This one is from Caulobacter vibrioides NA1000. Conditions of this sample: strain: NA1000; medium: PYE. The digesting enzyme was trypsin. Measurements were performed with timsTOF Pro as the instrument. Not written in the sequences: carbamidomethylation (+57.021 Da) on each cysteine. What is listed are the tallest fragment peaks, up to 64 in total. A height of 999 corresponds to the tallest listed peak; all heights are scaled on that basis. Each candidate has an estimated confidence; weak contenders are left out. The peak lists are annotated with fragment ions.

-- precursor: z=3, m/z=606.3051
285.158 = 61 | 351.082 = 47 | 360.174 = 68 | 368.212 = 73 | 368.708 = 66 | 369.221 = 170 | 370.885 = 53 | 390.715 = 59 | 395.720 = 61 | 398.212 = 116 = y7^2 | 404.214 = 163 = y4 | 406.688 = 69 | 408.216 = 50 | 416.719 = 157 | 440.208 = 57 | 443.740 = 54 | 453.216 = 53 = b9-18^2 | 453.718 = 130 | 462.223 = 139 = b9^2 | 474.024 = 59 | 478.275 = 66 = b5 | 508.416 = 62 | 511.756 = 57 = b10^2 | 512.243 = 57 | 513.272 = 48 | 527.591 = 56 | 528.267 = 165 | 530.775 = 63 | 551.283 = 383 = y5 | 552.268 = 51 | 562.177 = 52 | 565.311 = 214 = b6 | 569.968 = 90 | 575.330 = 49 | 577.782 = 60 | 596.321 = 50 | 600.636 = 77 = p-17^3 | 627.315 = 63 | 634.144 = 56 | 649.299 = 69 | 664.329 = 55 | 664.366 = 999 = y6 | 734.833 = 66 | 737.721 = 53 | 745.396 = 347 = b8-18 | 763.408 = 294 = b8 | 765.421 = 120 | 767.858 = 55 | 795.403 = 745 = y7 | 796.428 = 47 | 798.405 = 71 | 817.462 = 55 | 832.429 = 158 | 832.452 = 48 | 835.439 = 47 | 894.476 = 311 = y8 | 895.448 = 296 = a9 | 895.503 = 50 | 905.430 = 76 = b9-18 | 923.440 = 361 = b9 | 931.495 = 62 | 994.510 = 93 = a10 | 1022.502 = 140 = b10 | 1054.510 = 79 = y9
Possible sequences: {"LGIHGSPTCVMLFEGAK": "99%"}
Formula: C80H129N21O23S2; Bonds covered: 8 of 16; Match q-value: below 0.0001; Taxon: Caulobacter vibrioides; Neutral mass: 1815.893 Da; Order not fixed by the main ion series: L1-G5, P7-T8, E14-K17